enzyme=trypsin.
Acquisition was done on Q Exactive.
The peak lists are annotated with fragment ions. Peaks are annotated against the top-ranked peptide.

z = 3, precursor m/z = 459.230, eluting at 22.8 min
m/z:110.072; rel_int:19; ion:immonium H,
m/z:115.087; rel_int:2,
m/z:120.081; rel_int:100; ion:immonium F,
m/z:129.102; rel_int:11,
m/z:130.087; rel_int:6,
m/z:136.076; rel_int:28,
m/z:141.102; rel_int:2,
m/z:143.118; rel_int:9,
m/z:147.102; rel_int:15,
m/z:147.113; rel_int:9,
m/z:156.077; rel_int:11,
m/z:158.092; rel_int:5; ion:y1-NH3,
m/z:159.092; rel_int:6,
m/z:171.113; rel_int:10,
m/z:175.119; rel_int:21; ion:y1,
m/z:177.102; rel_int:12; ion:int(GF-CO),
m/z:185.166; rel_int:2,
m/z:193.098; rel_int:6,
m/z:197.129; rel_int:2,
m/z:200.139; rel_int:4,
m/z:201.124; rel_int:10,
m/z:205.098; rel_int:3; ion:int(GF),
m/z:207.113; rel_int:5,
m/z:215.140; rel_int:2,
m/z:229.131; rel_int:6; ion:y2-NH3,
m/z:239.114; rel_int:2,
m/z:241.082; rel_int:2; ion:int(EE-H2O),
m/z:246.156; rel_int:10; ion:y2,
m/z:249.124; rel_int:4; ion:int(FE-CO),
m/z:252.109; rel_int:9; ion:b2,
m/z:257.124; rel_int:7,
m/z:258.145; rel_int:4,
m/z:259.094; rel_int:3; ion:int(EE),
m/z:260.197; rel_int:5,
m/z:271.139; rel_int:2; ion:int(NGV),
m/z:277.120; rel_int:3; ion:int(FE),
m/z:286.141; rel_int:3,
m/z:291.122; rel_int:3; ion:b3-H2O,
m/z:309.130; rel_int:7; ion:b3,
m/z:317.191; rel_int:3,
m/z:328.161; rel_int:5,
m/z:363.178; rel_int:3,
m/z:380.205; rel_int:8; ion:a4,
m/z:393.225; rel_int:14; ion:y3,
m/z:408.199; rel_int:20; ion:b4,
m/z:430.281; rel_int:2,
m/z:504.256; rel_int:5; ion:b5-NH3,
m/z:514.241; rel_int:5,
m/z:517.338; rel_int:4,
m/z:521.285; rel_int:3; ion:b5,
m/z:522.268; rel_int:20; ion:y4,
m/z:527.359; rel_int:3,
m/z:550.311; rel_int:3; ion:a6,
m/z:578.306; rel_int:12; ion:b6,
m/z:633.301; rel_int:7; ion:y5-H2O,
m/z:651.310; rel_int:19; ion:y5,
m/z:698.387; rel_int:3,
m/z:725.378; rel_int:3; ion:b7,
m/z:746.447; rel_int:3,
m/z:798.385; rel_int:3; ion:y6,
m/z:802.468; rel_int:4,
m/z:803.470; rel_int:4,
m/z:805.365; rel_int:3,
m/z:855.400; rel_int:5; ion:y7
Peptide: HNGVLGFEEFAR
ID confidence: 99%
Modifications: none; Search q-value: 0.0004; Order taken from the database: H1-N2
Probable second peptide in the scan: LGSFWATH, charge 2, m/z 459.73; its peaks: 156.077 [y1], 171.113 [b2], 257.124 [y2], 258.145 [b3], 328.161 [y3], 514.241 [y4], 805.365 [y7]